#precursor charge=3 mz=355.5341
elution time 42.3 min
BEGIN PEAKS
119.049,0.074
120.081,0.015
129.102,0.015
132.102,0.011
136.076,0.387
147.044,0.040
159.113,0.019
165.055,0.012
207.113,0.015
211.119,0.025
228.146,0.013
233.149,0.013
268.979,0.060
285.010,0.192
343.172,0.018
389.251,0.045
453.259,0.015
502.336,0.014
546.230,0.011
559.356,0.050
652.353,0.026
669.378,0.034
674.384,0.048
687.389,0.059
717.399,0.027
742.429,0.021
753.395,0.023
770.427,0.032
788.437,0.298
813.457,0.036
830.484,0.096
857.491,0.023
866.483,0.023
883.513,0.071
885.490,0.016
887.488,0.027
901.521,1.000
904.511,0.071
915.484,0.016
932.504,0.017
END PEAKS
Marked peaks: {"y8": 901.521, "Y immonium": 136.076, "y7": 830.484, "y8-H2O": 883.513, "y5": 559.356, "y6": 674.384, "y3": 389.251, "y7-NH3": 813.457, "int. ARD": 343.172, "b8-H2O": 915.484, "a2": 207.113, "y4": 502.336, "int. AR": 228.146, "y2": 233.149, "b5-NH3": 546.230, "y1": 132.102}
Sequence: YARDGLRTL - confident, 99%
PTMs: none
Chemical formula: C46H77N15O14
Monoisotopic mass: 1063.5774 Da
Error: +2.8 ppm
Intensity explained: 61%
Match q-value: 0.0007
Protein's organism: Homo sapiens
Neutral mass: 1063.580 Da

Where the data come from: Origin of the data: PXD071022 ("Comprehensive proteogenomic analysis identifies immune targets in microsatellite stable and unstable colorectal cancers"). This one is from Homo sapiens. The sample: material: primary tumor tissue (colon); clinical group: colorectal adenocarcinoma; extract: HLA class I peptides (W6/32 immunoprecipitation). Digestion enzyme: none used. The mass spectrometer was Orbitrap Ascend.